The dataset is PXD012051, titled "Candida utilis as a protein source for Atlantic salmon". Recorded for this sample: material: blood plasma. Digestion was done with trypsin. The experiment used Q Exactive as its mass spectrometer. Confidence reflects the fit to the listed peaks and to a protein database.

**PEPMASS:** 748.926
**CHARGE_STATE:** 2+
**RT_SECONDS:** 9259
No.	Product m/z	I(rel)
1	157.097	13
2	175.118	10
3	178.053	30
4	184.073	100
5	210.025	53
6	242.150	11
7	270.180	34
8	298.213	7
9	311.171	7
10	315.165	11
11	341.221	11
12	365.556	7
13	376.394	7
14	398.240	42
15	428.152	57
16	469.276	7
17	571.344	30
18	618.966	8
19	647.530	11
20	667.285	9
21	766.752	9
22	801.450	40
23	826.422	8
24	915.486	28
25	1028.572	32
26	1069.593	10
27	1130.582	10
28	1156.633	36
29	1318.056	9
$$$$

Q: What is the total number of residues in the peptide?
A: It contains 14 residues.

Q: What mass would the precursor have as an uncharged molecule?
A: Mass (neutral) 1495.837 Da, computed as (m/z − 1.00728) × 2.

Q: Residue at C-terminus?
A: Arginine (R)

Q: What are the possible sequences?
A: [Carbamyl]-LLAGALNPLSSLER
Posterior probability: 90%

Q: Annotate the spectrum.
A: 157.097 -> b1 | 175.118 -> y1 | 242.150 -> internal-LAG | 270.180 -> b2 | 341.221 -> b3 | 398.240 -> b4 | 469.276 -> b5 | 801.450 -> y7 | 915.486 -> y8 | 1028.572 -> y9 | 1156.633 -> y11

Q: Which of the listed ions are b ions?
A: b1, b2, b3, b4 and b5.